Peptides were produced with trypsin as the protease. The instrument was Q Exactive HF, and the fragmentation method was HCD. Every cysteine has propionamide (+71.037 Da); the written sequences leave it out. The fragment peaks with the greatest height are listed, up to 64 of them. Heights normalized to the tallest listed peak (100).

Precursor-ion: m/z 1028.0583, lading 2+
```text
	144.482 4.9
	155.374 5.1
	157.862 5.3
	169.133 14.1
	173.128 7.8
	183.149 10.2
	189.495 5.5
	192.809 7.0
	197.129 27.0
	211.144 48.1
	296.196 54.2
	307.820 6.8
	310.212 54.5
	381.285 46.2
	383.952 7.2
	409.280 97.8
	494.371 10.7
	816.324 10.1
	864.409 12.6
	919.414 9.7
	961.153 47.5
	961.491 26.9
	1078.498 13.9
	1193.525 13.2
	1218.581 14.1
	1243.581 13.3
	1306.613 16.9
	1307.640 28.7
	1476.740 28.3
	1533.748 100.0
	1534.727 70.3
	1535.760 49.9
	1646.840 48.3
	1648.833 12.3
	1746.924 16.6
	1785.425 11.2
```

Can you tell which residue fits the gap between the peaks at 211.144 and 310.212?
It works out to 99.068, which fits valine (V) (residue mass 99.068).

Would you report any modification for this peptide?
No.

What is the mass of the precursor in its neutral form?
2054.102 Da. Working: subtract the proton mass 1.00728 from the m/z, then multiply by 2.

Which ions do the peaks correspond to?
m/z 864.409: y7
m/z 1078.498: y9
m/z 1193.525: y10
m/z 1306.613: y11
m/z 1476.740: y13
m/z 1533.748: y14
m/z 1646.840: y15
m/z 211.144: b2
m/z 310.212: b3
m/z 409.280: b4
m/z 183.149: a2
m/z 381.285: a4
m/z 169.133: internal PV-CO
m/z 197.129: internal PV
m/z 296.196: internal PVV

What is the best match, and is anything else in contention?
LPVVIGGLLDVDCSEDVIK
How sure: firm

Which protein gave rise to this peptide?
Clathrin heavy chain 1 (CLTC, Q00610), residues 812 to 830.

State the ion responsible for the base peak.
Assignment for m/z 1533.748: y14, i.e. the last 14 residues (GGLLDVDCSEDVIK), charge 1+.